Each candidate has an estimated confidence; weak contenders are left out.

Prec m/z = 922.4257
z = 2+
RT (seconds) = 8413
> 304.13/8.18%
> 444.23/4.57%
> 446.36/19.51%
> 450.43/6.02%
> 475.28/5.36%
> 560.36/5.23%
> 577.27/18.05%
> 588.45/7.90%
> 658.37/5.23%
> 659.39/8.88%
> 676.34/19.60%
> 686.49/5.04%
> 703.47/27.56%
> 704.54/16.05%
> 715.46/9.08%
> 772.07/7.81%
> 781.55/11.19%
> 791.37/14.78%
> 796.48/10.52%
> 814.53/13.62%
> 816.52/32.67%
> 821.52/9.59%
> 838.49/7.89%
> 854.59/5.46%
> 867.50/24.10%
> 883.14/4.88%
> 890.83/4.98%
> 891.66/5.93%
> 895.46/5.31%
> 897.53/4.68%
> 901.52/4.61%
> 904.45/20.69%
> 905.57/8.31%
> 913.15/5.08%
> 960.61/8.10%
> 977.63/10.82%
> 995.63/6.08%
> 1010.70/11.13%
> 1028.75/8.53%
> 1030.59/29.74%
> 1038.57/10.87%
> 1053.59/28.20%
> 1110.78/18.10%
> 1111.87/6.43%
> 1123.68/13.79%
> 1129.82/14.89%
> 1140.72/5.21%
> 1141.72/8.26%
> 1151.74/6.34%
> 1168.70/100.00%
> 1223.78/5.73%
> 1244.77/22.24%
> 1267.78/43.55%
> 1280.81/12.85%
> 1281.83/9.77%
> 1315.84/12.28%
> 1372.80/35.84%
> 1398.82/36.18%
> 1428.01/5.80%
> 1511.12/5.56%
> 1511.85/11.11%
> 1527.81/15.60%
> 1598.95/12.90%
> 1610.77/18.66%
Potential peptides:
1. [Carbamidomethyl]-TSAEMVDWYEELVSK - 65%
Assigned peaks: 446.36 -> y4 or b4, 560.36 -> b5-NH3, 577.27 -> b5, 658.37 -> b6-H2O, 676.34 -> b6, 686.49 -> y6-H2O, 791.37 -> b7, 867.50 -> y7, 977.63 -> b8, 1053.59 -> y8, 1140.72 -> b9, 1151.74 -> y9-NH3, 1168.70 -> y9, 1267.78 -> y10, 1398.82 -> y11, 1511.85 -> b12, 1527.81 -> y12, 1598.95 -> y13, 1610.77 -> b13

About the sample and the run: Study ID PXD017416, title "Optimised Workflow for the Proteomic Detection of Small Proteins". organism=Bacillus subtilis subsp. subtilis str. 168. Conditions of this sample: strain: 168 trp+; material: cells; extract: trypsin digest; method: LTQ Orbitrap Elite, CID. The proteins had been digested by trypsin. How were the ions fragmented? By CID. The fragment scans are low resolution (about ±0.5 m/z).